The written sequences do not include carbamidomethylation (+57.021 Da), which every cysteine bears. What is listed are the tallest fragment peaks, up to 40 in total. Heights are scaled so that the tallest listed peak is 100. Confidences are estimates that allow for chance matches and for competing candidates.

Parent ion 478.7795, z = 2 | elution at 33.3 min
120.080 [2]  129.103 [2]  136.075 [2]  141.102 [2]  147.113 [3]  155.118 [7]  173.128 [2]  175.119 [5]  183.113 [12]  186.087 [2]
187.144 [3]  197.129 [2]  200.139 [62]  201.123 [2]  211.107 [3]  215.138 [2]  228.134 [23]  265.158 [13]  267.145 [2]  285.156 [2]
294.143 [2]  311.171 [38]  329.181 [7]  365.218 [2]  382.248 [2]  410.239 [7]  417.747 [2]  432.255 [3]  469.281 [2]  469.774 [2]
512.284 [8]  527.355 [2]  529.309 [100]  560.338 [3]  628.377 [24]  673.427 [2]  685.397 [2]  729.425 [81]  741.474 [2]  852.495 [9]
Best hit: NLTVPGSLR (confident)
Molecular formula: C41H73N13O13
Calculated mass: 955.5451 Da
Precursor mass error: -0.7 ppm
Neutral mass: 955.544 Da
Residues the ladder does not order: N1-L2, G6-L8
Fragment ions:
173.13 → int(TV-CO)
175.12 → y1
183.11 → int(TV-H2O)
187.14 → int(LT-CO)
197.13 → int(VP)
200.14 → a2
201.12 → int(TV)
211.11 → b2-NH3
215.14 → int(LT)
228.13 → b2
265.16 → y5^2+
311.17 → b3-H2O
329.18 → b3
365.22 → y7^2+
410.24 → b4-H2O
432.26 → y4
469.77 → parent-H2O^2+
512.28 → y5-NH3
529.31 → y5
628.38 → y6
729.43 → y7

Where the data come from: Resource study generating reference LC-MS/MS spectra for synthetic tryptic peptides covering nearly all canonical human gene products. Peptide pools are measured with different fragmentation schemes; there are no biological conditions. The sample: run type: standard. Fragmentation used: HCD. No biological sample was used; the peptides were synthesised.